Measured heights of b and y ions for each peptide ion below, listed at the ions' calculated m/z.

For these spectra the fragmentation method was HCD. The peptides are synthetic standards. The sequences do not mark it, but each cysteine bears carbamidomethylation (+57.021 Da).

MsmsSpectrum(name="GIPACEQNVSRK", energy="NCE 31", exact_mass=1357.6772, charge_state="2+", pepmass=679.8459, ms2=[(147.113,1,"y1"),(171.113,1,"b2"),(268.166,1,"b3"),(303.214,1,"y2"),(390.246,2,"y3"),(489.314,1,"y4"),(510.748,6,"y8^2"),(546.267,4,"y9^2"),(594.793,100,"y10^2"),(603.357,2,"y5"),(651.335,1,"y11^2"),(731.416,4,"y6"),(860.458,4,"y7"),(1020.489,7,"y8"),(1091.526,5,"y9"),(1188.579,10,"y10")])

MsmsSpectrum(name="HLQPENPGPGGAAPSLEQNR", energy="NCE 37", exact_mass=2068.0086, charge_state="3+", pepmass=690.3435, ms2=[(175.119,8,"y1"),(251.150,18,"b2"),(289.162,4,"y2"),(303.156,2,"b5^2"),(360.177,5,"b6^2"),(379.209,33,"b3"),(408.704,3,"b7^2"),(417.220,9,"y3"),(422.220,17,"y7^2"),(437.214,14,"b8^2"),(457.738,1,"y8^2"),(485.741,2,"b9^2"),(514.251,7,"b10^2"),(542.762,3,"b11^2"),(546.263,10,"y4"),(598.805,5,"y12^2"),(605.304,10,"b5"),(659.347,9,"y5"),(675.842,5,"y14^2"),(719.347,47,"b6"),(746.379,20,"y6"),(762.384,1,"b16^2"),(816.400,1,"b7"),(843.432,100,"y7"),(873.421,25,"b8"),(914.469,21,"y8"),(985.506,7,"y9"),(1042.528,10,"y10"),(1084.517,2,"b11"),(1099.549,12,"y11"),(1155.554,2,"b12"),(1196.602,16,"y12"),(1226.591,2,"b13"),(1253.623,5,"y13")])

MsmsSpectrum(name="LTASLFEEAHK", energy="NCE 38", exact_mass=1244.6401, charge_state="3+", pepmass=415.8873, ms2=[(147.113,79,"y1"),(215.139,51,"b2"),(284.172,100,"y2"),(355.209,71,"y3"),(484.251,39,"y4"),(613.294,57,"y5"),(760.362,87,"y6"),(873.446,18,"y7"),(960.479,19,"y8")])

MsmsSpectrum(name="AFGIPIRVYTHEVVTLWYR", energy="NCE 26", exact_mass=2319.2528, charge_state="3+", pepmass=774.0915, ms2=[(175.119,13,"y1"),(219.113,9,"b2"),(276.134,23,"b3"),(389.218,13,"b4"),(524.262,10,"y3"),(601.819,13,"y9^2"),(628.351,12,"b11^2"),(637.346,4,"y4"),(652.343,3,"y10^2"),(692.872,41,"b12^2"),(738.393,23,"y5"),(742.406,43,"b13^2"),(791.941,17,"b14^2"),(837.462,26,"y6"),(842.464,4,"b15^2"),(936.530,25,"y7"),(966.528,100,"y15^2"),(1051.581,30,"y17^2"),(1065.573,16,"y8"),(1118.636,11,"b10")])

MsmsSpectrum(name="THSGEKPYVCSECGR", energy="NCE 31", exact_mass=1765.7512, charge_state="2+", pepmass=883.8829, ms2=[(239.114,48,"b2"),(326.146,14,"b3"),(392.171,8,"y3"),(512.210,20,"b5"),(628.282,5,"y10^2"),(640.305,18,"b6"),(764.830,29,"y13^2"),(768.276,10,"y6"),(833.359,19,"y14^2"),(867.345,4,"y7"),(1030.408,4,"y8"),(1127.461,100,"y9"),(1255.556,13,"y10"),(1384.598,5,"y11"),(1441.620,16,"y12"),(1528.652,30,"y13")])

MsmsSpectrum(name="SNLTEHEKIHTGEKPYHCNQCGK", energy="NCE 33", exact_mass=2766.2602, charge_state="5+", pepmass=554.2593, ms2=[(147.113,29,"y1"),(202.082,100,"b2"),(204.134,34,"y2"),(364.165,44,"y3"),(452.182,26,"y7^2"),(492.223,17,"y4"),(526.898,18,"y13^3"),(545.257,27,"b5"),(582.240,42,"y9^2"),(606.266,33,"y5"),(610.279,26,"y15^3"),(646.287,22,"y10^2"),(652.977,28,"y16^3"),(695.991,38,"y17^3"),(739.319,20,"y12^2"),(766.297,30,"y6"),(784.692,25,"y19^3"),(789.843,58,"y13^2"),(818.374,51,"y20^3"),(858.372,28,"y14^2")])

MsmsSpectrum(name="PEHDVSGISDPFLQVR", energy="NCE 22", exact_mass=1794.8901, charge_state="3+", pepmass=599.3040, ms2=[(175.119,5,"y1"),(274.187,4,"y2"),(361.659,4,"b7^2"),(380.229,100,"y6^2"),(402.246,12,"y3"),(418.201,14,"b8^2"),(437.743,16,"y7^2"),(461.717,13,"b9^2"),(479.188,3,"b4"),(481.259,6,"y8^2"),(515.330,11,"y4"),(519.230,63,"b10^2"),(566.311,2,"y10^2"),(567.757,8,"b11^2"),(578.257,6,"b5"),(641.291,4,"b12^2"),(662.398,10,"y5"),(697.833,4,"b13^2"),(722.310,20,"b7"),(759.451,57,"y6"),(761.862,4,"b14^2"),(785.405,5,"y14^2"),(835.394,16,"b8"),(849.926,9,"y15^2"),(874.478,8,"y7"),(922.427,6,"b9"),(961.510,16,"y8"),(1037.453,23,"b10")])

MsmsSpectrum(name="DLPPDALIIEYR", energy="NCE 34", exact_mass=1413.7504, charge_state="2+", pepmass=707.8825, ms2=[(175.119,4,"y1"),(229.118,4,"b2"),(326.171,1,"b3"),(338.182,18,"y2"),(423.224,1,"b4"),(467.225,4,"y3"),(545.301,15,"y9^2"),(580.309,13,"y4"),(593.827,100,"y10^2"),(609.288,1,"b6"),(693.393,14,"y5"),(722.372,1,"b7"),(806.477,8,"y6"),(835.456,1,"b8"),(877.514,13,"y7"),(992.541,12,"y8"),(1089.594,39,"y9"),(1186.647,9,"y10")])

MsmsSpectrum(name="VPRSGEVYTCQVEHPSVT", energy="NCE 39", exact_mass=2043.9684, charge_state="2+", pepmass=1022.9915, ms2=[(110.071,100,"imm. H"),(219.134,12,"y2"),(403.219,15,"y4"),(495.256,6,"b9^2"),(626.326,36,"b6"),(725.394,30,"b7"),(888.457,20,"b8"),(989.505,17,"b9"),(1149.536,9,"b10"),(1277.594,23,"b11"),(1376.663,10,"b12"),(1505.705,57,"b13")])

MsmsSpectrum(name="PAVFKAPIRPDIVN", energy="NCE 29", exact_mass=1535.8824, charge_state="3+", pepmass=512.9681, ms2=[(133.061,64,"y1"),(169.097,21,"b2"),(232.129,6,"y2"),(268.166,21,"b3"),(307.687,4,"b6^2"),(415.234,9,"b4"),(543.329,7,"b5"),(596.846,78,"b11^2"),(614.366,10,"b6"),(653.388,100,"b12^2"),(684.904,2,"y12^2"),(702.922,45,"b13^2"),(923.531,5,"y8"),(1305.768,4,"b12")])

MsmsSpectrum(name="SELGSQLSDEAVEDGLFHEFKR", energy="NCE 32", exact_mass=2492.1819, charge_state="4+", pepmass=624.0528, ms2=[(175.119,37,"y1"),(217.082,90,"b2"),(303.214,5,"y2"),(330.166,16,"b3"),(358.696,10,"y5^2"),(387.187,15,"b4"),(432.230,11,"y6^2"),(450.282,16,"y3"),(474.219,11,"b5"),(488.772,5,"y7^2"),(517.283,45,"y8^2"),(574.796,45,"y9^2"),(579.325,23,"y4"),(602.278,29,"b6"),(631.311,12,"y16^3"),(639.317,100,"y10^2"),(688.852,84,"y11^2"),(715.362,20,"b7"),(716.384,36,"y5"),(724.370,73,"y12^2"),(788.891,28,"y13^2"),(802.394,6,"b8"),(846.405,39,"y14^2"),(863.452,33,"y6"),(889.921,63,"y15^2"),(917.421,6,"b9"),(946.463,22,"y16^2"),(976.536,5,"y7"),(1010.492,5,"y17^2"),(1033.558,23,"y8"),(1046.464,6,"b10"),(1082.519,4,"y19^2"),(1148.585,15,"y9"),(1277.627,14,"y10"),(1376.696,4,"y11")])